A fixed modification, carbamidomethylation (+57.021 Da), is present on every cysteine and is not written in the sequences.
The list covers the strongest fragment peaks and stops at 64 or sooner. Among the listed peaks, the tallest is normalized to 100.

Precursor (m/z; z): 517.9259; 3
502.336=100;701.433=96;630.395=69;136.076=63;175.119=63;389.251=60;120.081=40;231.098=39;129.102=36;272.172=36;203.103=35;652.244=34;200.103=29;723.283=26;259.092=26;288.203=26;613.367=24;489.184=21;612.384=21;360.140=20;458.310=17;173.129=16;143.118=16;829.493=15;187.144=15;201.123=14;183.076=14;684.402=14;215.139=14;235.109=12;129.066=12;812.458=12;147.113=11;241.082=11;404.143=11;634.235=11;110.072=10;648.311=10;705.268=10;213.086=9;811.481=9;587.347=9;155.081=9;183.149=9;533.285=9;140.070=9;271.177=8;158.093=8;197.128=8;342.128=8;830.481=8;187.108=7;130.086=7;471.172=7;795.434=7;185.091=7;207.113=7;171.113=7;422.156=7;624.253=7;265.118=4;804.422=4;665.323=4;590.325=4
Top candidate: TEEEYAQAQLTLR 99%
Precursor mass error: -1.1 ppm
Share of listed intensity explained: 74%
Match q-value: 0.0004
Taxon: Verticillium dahliae
Measured neutral mass: 1550.756 Da
Order taken from the database: T1-E2
Fragment ions: 175.12 y1; 288.20 y2; 389.25 y3; 502.34 y4; 630.40 y5; 701.43 y6; 829.49 y7; 231.10 b2; 360.14 b3; 489.18 b4; 652.24 b5; 723.28 b6; 158.09 y1-17; 271.18 y2-17; 612.38 y5-18; 613.37 y5-17; 684.40 y6-17; 811.48 y7-18; 812.46 y7-17; 213.09 b2-18; 342.13 b3-18; 471.17 b4-18; 634.24 b5-18; 705.27 b6-18; 203.10 a2; 624.25 a5; 187.14 LT-28 internal; 197.13 LT-18 internal; 200.10 AQ internal; 207.11 YA-28 internal; 215.14 LT internal; 235.11 YA internal; 241.08 EE-18 internal; 259.09 EE internal; 404.14 EEY-18 internal; 422.16 EEY internal; 136.08 imm. Y

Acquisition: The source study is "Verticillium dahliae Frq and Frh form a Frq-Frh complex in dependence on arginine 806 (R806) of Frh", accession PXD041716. Sample from Verticillium dahliae JR2. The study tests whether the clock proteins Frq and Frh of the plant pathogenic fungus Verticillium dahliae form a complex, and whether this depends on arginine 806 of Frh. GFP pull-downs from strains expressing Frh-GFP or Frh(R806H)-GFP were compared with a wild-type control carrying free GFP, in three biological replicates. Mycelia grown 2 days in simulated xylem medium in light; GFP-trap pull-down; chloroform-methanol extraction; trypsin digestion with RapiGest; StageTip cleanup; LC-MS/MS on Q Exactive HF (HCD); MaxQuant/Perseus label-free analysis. Experimental condition: strain: JR2; material: mycelium; medium: simulated xylem medium; time: 2 days; extract: GFP pull-down eluate. Digestion: trypsin. The mass spectrometer was Q Exactive HF. Note that fragments of known charge are reported as if singly charged.